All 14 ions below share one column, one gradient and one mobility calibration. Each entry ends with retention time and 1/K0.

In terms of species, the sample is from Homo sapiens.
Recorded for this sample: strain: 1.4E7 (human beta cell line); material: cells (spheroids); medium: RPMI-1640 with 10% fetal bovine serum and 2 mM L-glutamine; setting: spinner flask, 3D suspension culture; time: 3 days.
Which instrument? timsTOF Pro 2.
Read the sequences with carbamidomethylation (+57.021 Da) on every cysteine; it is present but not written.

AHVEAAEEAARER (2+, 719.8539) RT 6.9 min; 1/K0 = 1.004
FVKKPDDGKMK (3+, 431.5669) RT 3.9 min; 1/K0 = 0.759
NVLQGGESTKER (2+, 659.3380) RT 6.3 min; 1/K0 = 0.948
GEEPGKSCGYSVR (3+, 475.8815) RT 7.7 min; 1/K0 = 0.762
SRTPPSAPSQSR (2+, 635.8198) RT 4.5 min; 1/K0 = 0.889
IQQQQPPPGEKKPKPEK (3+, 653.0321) RT 4.0 min; 1/K0 = 0.815
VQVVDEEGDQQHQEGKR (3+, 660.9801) RT 6.8 min; 1/K0 = 0.831
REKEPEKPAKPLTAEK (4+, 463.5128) RT 4.4 min; 1/K0 = 0.785
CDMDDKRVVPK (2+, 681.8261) RT 7.5 min; 1/K0 = 0.933
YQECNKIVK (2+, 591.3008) RT 6.6 min; 1/K0 = 0.888
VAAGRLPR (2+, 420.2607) RT 7.0 min; 1/K0 = 0.761
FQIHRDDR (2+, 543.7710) RT 6.5 min; 1/K0 = 0.832
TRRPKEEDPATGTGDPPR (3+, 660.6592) RT 4.8 min; 1/K0 = 0.822
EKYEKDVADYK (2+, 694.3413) RT 8.5 min; 1/K0 = 0.940